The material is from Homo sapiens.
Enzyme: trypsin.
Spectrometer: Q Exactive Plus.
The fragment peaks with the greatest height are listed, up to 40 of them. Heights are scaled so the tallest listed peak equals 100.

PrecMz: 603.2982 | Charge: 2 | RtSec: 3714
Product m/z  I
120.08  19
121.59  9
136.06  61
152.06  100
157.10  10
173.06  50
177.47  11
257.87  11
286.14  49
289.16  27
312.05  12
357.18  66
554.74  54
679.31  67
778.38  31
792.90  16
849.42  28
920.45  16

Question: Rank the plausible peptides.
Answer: [Carbamyl]-EIAAVFQDNR - highly likely

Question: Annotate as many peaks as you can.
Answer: imm(F) at 120.08 | b1 at 173.06 | b2 at 286.14 | y2 at 289.16 | b3 at 357.18 | y5 at 679.31 | y6 at 778.38 | y7 at 849.42 | y8 at 920.45